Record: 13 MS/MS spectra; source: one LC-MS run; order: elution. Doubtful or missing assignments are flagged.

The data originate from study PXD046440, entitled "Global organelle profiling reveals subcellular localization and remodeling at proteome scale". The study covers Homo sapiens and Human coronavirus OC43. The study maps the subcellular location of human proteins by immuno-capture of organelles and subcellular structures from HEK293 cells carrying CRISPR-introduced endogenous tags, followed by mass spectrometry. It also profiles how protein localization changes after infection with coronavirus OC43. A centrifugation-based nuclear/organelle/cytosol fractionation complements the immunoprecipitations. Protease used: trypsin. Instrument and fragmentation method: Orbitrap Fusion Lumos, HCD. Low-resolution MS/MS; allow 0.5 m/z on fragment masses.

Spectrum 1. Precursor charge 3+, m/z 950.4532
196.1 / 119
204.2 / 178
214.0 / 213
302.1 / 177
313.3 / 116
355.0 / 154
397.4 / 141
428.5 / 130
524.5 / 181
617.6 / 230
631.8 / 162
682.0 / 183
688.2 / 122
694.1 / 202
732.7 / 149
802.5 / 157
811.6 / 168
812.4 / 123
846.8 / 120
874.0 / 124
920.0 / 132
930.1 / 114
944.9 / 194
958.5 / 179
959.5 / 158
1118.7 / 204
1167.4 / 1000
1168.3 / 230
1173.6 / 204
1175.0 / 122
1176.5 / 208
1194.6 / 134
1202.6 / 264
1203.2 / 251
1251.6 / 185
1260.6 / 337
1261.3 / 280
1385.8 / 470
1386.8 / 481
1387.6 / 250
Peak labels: y4 524.5, y7 811.6, y8 958.5, y12 1386.8, y12(2+) 694.1, y19(2+) 1118.7, y20(2+) 1167.4, y21(2+) 1202.6, y21(3+) 802.5, y22(2+) 1260.6, b13(2+) 682.0, b14(2+) 732.7, b3-H2O 214.0, b4-H2O 313.3, a3 204.2, b12(2+) or b18(3+) 631.8, precursor-H2O(3+) 944.9, y12 M+1 1387.6
Leading candidate: GSSVDAPPRPC[+57.0215]HTTPDSQ[+0.9840]FGTEHVLR [very low, 30%]; GSSVDAPPR[+0.9840]PC[+57.0215]HTTPDSQFGTEHVLR [very low, 25%]; GSSVDAPPRPC[+57.0215]HTTPDSQFGTEHVLR with an M+1 precursor [very low, 15%]; another sequence or form [very low, 30%]
Precursor neutral mass: 2848.338 Da

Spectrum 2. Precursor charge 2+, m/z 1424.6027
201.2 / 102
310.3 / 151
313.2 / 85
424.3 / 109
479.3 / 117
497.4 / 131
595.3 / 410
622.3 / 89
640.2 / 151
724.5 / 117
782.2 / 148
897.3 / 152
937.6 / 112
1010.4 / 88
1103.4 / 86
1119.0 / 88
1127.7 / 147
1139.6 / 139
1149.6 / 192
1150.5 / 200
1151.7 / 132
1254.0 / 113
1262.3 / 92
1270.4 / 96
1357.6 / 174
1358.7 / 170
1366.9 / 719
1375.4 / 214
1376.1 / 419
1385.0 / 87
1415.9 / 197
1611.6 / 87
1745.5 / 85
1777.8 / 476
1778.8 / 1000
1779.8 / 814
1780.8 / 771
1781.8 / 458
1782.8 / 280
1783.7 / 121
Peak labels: y5 595.3, y6 724.5, y9 1103.4, y22(2+) 1270.4, b3 310.3, b4 424.3, b6 640.2, b8 782.2, b9 897.3, b10 1010.4, b11 1139.6, b20(2+) 1127.7, y3-H3PO4 313.2, y5-H3PO4 497.4, b6-H2O 622.3, b23-H3PO4(2+) 1254.0, precursor-H3PO4(2+) 1376.1, precursor-H2O(2+) 1415.9
Leading candidate: TAHNSEAADLEESFNEHELEPSS[+79.9663]PK [fairly high, 90%]; TAHNSEAADLEESFNEHELEPS[+79.9663]SPK [very low, 10%]
The fragments leave the site open.
Modified residues: phosphorylation on S23; Chemical formula: C116H175N32O50P; Protein match: Isoform 2 of PHD finger protein 6 (PHF6, Q8IWS0-2); Location: 134-158; Precursor neutral mass: 2847.191 Da

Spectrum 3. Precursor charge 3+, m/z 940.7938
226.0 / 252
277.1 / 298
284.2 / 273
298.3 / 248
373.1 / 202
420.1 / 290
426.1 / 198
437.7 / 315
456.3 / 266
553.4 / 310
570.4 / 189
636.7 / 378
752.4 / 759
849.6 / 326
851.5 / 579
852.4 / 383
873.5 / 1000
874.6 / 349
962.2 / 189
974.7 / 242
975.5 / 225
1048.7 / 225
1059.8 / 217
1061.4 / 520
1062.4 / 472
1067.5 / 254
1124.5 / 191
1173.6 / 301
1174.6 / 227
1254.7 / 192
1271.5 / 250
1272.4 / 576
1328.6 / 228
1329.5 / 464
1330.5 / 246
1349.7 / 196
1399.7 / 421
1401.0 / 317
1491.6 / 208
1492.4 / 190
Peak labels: y4 420.1, y8 873.5, y10 1061.4, y12 1271.5, y12(2+) 636.7, y13 1328.6, y14 1399.7, b7 752.4, b8 851.5, b8(2+) 426.1, b10 1067.5, b11 1124.5, y12-NH3 1254.7, b20(2+) or y9 974.7, b8 M+1 852.4, y8 M+1 874.6
Leading candidate: HTVEDAVVSQ[+0.9840]GPEAAGPLSTPQEVSASR [low, 50%]; HTVEDAVVSQGPEAAGPLSTPQEVSASR with an M+1 precursor [very low, 30%]; another sequence or form [very low, 20%]
The extra dalton could be deamidation or an isotope peak.
Precursor neutral mass: 2819.360 Da

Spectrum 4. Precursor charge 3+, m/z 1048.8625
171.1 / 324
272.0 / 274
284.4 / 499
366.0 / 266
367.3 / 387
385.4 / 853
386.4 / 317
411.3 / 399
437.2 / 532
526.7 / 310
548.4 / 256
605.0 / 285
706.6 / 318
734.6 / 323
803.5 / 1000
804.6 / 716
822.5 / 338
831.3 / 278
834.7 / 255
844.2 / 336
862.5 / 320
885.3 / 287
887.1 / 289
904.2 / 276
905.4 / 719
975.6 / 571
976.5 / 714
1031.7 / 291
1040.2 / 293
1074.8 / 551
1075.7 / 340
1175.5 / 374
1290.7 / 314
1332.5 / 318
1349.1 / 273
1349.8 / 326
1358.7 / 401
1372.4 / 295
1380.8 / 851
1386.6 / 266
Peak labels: y4 548.4, y6 706.6, y7 803.5, y9 975.6, y10 1074.8, y11 1175.5, y26(2+) 1332.5, b2 171.1, b3 284.4, b9 822.5, y24-H2O(3+) 831.3, b18-H2O(2+) 862.5, b20-H2O(2+) 976.5, y3 or b4 385.4, y27(2+) or b28(2+) 1380.8, y10 M+1 1075.7
Leading candidate: LGITPPGN[+0.9840]APTVTSM[+15.9949]SSINNTVATPASYHTK [very low, 35%]; LGITPPGNAPTVTSM[+15.9949]SSINN[+0.9840]TVATPASYHTK [very low, 20%]; LGITPPGNAPTVTSM[+15.9949]SSINNTVATPASYHTK with an M+1 precursor [very low, 20%]; another sequence or form [very low, 25%]
Precursor neutral mass: 3143.566 Da

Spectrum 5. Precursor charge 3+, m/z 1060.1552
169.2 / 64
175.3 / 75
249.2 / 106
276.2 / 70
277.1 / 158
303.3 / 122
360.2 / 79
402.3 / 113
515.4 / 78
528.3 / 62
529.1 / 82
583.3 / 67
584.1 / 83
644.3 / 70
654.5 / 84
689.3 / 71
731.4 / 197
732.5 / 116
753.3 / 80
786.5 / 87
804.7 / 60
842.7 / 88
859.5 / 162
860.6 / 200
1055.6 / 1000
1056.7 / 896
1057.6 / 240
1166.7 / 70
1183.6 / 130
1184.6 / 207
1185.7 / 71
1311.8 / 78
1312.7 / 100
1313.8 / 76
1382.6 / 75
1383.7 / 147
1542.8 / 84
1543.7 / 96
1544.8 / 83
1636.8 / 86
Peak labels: y1 175.3, y2 303.3, y3 402.3, y4 515.4, y5 644.3, y6 731.4, y7 859.5, y9 1055.6, y9(2+) 528.3, y10 1183.6, y11 1311.8, y12 1382.6, y13 1542.8, b2 277.1, b6 786.5, b11(2+) 654.5, y10-NH3 1166.7, a2 249.2, y6 M+1 732.5, y13 M+1 1543.7
Leading candidate: FEFQPHMGDM[+15.9949]ASQLC[+57.0215]AQQPVQSELVQR with an M+1 precursor [medium, 75%]; another sequence or form [very low, 25%]
Precursor neutral mass: 3177.444 Da (M+1 peak)

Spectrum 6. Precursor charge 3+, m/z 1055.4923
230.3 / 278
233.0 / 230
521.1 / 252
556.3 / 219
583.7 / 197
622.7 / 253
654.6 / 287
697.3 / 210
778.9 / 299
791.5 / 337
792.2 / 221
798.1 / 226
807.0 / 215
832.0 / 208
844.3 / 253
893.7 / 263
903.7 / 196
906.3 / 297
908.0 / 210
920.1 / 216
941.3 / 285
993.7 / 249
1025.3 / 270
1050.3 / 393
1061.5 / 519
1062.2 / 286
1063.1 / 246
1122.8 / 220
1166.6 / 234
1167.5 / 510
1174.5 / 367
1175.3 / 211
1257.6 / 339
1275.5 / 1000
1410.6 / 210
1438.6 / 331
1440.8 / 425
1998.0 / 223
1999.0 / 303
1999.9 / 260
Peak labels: y8 844.3, y10 1061.5, y11 1174.5, y12 1275.5, y13 1438.6, y17(2+) 920.1, b10(2+) 521.1, b14 1440.8, b16(2+) 807.0, b27(2+) 1410.6, y12-H2O 1257.6, b16-H2O(2+) 798.1, a3 230.3
Leading candidate: VASGNDHLVM[+15.9949]LTADGDLYTLGC[+57.0215]GEQGQLGR with an M+1 precursor [very low, 20%]; VASGN[+0.9840]DHLVM[+15.9949]LTADGDLYTLGC[+57.0215]GEQGQLGR [very low, 15%]; another sequence or form [medium, 65%]
Precursor neutral mass: 3163.455 Da (M+1 peak)

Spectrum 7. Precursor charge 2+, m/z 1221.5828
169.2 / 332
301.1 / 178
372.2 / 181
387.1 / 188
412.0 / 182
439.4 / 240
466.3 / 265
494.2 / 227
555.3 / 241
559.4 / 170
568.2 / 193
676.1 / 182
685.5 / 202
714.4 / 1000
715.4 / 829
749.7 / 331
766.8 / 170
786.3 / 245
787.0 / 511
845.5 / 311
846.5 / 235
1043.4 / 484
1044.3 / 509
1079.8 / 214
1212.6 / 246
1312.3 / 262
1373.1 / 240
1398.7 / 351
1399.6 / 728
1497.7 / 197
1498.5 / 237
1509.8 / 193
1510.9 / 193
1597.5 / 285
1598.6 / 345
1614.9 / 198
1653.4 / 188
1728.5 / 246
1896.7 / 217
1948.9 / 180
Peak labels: y6 714.4, y7 845.5, y12 1398.7, y16 1948.9, y17(2+) 1043.4, b4 494.2, b6 786.3, b8 1044.3, b11(2+) 685.5, b12 1498.5, b12(2+) 749.7, b13 1597.5, b14 1728.5, y3-H2O 387.1, y13-H2O 1509.8, a4 466.3, precursor-H2O(2+) 1212.6, y13-H2O M+1 1510.9, b13 M+1 1598.6
Leading candidate: VWAHYEEQ[+0.9840]PVEEVMPVLEEK [medium, 80%]; another sequence or form [very low, 20%]
Precursor neutral mass: 2441.151 Da

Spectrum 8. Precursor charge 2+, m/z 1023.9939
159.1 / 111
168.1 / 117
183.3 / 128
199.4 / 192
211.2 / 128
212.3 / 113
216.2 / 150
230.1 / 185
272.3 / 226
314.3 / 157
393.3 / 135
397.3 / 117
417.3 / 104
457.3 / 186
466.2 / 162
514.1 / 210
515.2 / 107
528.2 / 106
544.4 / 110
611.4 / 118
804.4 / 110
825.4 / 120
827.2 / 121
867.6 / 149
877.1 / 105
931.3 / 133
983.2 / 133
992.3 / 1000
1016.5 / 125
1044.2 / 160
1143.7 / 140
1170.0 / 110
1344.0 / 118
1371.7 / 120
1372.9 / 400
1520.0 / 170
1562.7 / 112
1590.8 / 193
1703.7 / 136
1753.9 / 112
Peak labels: nothing assigned
Leading candidate: no peptide assigned
Precursor neutral mass: 2045.973 Da

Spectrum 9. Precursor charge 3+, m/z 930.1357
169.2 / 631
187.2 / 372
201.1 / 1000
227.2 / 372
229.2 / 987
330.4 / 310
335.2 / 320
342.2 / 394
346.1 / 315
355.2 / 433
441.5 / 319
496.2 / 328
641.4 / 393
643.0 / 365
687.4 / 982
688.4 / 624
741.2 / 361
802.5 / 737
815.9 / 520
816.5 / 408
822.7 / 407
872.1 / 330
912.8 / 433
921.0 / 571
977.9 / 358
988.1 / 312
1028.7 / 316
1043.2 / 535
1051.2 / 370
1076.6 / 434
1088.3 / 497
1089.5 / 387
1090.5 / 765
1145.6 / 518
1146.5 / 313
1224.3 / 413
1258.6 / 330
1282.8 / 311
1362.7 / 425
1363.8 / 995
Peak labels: y7 802.5, y10 1145.6, y11 1258.6, y21(2+) 1224.3, y21(3+) 816.5, b2 229.2, b3 342.2, b14(2+) 822.7, y6 or b6 687.4, y10 M+1 1146.5
Leading candidate: DLLTDEPFSRQDIITLQ[+0.9840]DPTNLDK [low, 45%]; DLLTDEPFSRQDIITLQDPTN[+0.9840]LDK [very low, 15%]; DLLTDEPFSRQDIITLQDPTNLDK with an M+1 precursor [very low, 10%]; another sequence or form [very low, 30%]
Precursor neutral mass: 2787.385 Da

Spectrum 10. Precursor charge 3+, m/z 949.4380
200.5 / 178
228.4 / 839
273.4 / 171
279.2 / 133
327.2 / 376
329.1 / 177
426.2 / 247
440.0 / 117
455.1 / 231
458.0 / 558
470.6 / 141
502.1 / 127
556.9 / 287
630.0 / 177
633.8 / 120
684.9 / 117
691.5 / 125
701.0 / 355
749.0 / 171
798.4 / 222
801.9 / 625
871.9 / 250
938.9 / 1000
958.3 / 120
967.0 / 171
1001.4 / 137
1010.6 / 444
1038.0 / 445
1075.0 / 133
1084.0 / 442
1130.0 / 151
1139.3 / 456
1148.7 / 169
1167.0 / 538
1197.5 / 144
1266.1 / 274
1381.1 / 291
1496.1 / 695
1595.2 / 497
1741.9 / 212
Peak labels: y4 502.1, y5 630.0, y6 701.0, y7 801.9, y11(2+) 633.8, y12(2+) 691.5, y13(2+) 749.0, y14(2+) 798.4, y15(2+) 871.9, y12-H2O(3+) 455.1
Leading candidate: DDPEVQFSWFVDDVEVHTAQTQ[+0.9840]PR [very low, 35%]; another sequence or form [medium, 65%]
Precursor neutral mass: 2845.292 Da

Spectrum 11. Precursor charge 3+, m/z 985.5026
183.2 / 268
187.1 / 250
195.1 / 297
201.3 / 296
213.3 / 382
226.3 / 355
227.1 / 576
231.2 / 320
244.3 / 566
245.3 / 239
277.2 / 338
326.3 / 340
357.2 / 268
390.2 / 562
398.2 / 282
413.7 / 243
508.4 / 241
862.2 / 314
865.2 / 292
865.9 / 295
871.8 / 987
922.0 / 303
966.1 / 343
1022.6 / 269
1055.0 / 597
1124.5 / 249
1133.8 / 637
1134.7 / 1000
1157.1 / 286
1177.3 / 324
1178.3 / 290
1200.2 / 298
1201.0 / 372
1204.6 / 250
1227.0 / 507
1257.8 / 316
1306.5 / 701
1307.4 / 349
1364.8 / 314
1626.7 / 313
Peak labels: y2 244.3, y3 357.2, y12 1364.8, y19(2+) 1055.0, y21(2+) 1157.1, y22(2+) 1200.2, y23(2+) 1257.8, y24(2+) 1306.5, b2 231.2, y2-H2O 226.3, y24-H2O(3+) 865.2, b3-H2O 326.3
Leading candidate: ETLPDSGFSAN[+0.9840]IEDINEADLVRPLLPK [low, 50%]; ETLPDSGFSANIEDIN[+0.9840]EADLVRPLLPK [very low, 20%]; another sequence or form [very low, 30%]
The fragments leave the site open.
Precursor neutral mass: 2953.486 Da

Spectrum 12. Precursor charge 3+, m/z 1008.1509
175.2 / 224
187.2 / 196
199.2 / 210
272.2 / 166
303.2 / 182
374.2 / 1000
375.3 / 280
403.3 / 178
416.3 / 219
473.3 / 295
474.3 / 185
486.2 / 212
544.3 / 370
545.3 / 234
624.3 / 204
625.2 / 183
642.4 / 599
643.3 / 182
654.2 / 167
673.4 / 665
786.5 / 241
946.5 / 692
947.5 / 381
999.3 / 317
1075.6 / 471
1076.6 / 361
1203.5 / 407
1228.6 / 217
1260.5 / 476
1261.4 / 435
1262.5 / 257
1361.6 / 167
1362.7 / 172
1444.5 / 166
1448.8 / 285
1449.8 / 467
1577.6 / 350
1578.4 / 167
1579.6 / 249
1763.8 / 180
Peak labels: y1 175.2, y2 303.2, y3 374.2, y4 473.3, y5 544.3, y6 673.4, y7 786.5, y8 946.5, y9 1075.6, y10 1203.5, y11 1260.5, y12 1361.6, y13 1448.8, y14 1577.6, y16 1763.8, b5(2+) 272.2, b6 642.4, b6-H2O 624.3, a2 199.2, y3 M+1 375.3, b6 M+1 643.3, y8 M+1 947.5, y9 M+1 1076.6, y11 M+1 1261.4, y12 M+1 1362.7
Leading candidate: LLDSNVIEC[+57.0215]TLSVESTGQEC[+57.0215]LEAVAQR with an M+1 precursor [fairly high, 90%]
Modified residues: carbamidomethylation on C9 and carbamidomethylation on C20; Chemical formula: C124H209N35O48S2; Protein match: Tyrosine-protein phosphatase non-receptor type 14 (PTPN14, Q15678); Location: 27-53; Precursor neutral mass: 3021.431 Da (M+1 peak)

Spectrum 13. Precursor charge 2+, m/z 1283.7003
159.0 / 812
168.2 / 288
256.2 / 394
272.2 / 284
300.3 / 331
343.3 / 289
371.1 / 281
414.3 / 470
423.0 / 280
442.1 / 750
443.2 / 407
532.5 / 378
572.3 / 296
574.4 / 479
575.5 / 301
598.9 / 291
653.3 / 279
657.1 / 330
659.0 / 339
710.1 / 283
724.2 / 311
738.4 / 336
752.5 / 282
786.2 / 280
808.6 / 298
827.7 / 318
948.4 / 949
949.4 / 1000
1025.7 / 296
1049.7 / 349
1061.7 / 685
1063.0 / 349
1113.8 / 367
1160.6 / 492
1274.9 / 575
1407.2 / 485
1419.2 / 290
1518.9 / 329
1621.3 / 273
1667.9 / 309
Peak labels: y5 653.3, y6 752.5, y8 948.4, y9 1061.7, y10 1160.6, y19(2+) 1063.0, b3 256.2, b4 442.1, a4 414.3, a8 786.2, immonium W 159.0
Leading candidate: AALWIGTTSFMILVLPVVFETEK with an M+1 precursor [fairly high, 90%]
Modified residues: none; Chemical formula: C123H193N25O32S; Protein match: Mitochondrial import receptor subunit TOM22 homolog (TOMM22, Q9NS69); Location: 83-105; Precursor neutral mass: 2565.386 Da (M+1 peak)